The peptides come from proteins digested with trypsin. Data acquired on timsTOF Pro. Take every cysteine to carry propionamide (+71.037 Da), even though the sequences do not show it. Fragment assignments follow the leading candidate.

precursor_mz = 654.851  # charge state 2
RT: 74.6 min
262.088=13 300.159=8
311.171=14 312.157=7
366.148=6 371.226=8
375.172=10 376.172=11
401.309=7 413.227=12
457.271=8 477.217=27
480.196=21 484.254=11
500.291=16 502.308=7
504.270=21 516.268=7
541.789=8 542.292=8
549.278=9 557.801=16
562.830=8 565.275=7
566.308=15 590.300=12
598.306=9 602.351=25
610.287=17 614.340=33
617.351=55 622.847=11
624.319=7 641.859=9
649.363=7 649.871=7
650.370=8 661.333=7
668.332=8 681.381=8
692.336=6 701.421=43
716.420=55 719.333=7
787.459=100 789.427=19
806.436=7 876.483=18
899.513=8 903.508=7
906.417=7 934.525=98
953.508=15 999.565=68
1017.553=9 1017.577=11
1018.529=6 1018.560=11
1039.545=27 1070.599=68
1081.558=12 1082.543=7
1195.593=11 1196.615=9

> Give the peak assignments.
[(311.171, "b3-CH4SO"), (366.148, "internal-M[+15.9949]FA"), (371.226, "y3-H2O"), (375.172, "b3"), (504.270, "y4"), (566.308, "y10-CH4SO²⁺"), (598.306, "y10²⁺"), (617.351, "y5"), (622.847, "p-CH4SO²⁺"), (692.336, "b6"), (716.420, "y6"), (787.459, "y7"), (934.525, "y8"), (1081.558, "y9"), (1195.593, "y10")]

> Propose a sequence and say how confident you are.
#1 INM[+15.9949]FAVLDELK, probability 0.99

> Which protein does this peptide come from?
Cytoplasmic FMR1-interacting protein 1 (CYFIP1, Q7L576), residues 165 to 175; number of other genes with the same peptide: 1.